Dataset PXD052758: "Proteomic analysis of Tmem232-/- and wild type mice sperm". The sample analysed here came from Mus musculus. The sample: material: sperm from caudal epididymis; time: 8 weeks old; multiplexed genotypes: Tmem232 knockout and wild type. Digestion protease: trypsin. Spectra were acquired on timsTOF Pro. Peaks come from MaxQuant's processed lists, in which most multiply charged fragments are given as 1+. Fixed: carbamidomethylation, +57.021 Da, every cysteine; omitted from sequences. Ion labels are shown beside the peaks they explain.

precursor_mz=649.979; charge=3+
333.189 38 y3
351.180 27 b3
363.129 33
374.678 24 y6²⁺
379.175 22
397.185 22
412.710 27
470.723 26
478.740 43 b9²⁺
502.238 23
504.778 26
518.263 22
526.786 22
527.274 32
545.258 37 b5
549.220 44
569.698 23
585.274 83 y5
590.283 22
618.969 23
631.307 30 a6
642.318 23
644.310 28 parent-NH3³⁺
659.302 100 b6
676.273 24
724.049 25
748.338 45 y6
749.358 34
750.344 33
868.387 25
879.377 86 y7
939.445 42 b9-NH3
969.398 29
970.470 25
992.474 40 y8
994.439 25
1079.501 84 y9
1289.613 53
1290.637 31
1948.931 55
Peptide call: NVHGHNPLSLMYHDASR
Confidence: confident, 99%
Modifications: none; Molecular formula: C83H126N28O25S; Calculated mass: 1946.9170 Da; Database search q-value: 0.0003; Protein: Thymidine kinase 2, mitochondrial (Tk2, Q9R088); Stretches of unproven order: N1-H3, G4-H5, P7-L8, H13-D14, A15-R17